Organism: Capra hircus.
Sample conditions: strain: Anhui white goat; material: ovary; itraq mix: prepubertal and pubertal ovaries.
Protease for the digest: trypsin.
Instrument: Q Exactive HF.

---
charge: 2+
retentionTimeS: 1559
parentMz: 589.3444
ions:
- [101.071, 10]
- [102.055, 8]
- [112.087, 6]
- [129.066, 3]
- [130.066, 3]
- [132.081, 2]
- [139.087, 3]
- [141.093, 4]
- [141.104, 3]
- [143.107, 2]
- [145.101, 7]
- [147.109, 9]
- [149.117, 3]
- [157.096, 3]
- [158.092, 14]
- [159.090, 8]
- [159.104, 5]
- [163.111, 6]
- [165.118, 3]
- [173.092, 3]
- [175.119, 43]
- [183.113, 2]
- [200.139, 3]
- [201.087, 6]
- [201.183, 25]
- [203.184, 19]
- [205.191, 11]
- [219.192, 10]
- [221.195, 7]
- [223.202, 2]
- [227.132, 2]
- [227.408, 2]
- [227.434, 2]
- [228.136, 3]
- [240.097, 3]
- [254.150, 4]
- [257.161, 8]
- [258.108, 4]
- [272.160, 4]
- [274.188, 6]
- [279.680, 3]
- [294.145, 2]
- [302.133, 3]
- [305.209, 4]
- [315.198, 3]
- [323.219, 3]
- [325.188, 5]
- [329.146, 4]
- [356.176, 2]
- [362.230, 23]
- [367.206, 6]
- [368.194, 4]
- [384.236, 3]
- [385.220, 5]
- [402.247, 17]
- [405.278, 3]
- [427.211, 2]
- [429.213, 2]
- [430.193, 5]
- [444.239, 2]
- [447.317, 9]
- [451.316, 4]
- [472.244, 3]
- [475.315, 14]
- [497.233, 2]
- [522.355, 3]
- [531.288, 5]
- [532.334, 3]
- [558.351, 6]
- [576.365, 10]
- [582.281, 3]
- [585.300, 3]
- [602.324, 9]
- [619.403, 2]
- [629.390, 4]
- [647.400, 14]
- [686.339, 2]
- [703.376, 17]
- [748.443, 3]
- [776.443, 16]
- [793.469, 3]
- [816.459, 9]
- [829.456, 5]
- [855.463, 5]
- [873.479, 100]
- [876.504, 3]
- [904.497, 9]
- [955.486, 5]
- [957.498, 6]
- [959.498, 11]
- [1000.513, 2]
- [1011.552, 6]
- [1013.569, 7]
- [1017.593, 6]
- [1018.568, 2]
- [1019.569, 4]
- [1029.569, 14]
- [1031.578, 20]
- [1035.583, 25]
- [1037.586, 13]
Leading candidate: [iTRAQ8plex]-GLTAEQVR [almost certain, 99%]
Modifications: an iTRAQ 8-plex tag on the N-terminus | Molecular formula: C43[13C]7H88N15[15N]O16 | Calculated mass: 1176.6769 Da | Error: -2.3 ppm | Share of listed intensity explained: 38% | Cleavages seen: 7 of 7 | Source protein: COMM domain containing 7 (COMMD7, A0A8C2NYT1) | Residues: 86-93 | Protein's organism: Capra hircus | Neutral mass: 1176.674 Da | Residues whose order the peaks leave open: none
Fragment assignments:
y1: 175.12
b1: 362.23
y3: 402.25
y6: 703.38
b5: 776.44
b2: 475.32
y1-NH3: 158.09
b4: 647.40
b3: 576.37
Imm-Q: 101.07
b6: 904.50
y7: 816.46
y5: 602.32
a2: 447.32
y2-NH3: 257.16
Imm-E: 102.06
b3-H2O: 558.35
Imm-R-NH3: 112.09
y2: 274.19
y3-NH3: 385.22
y4: 531.29
int TAEQ: 430.19
int AEQ: 329.15
b4-H2O: 629.39
int TAE: 302.13
y5-NH3: 585.30
a6: 876.50
y3-H2O: 384.24
y6-NH3: 686.34
a4: 619.40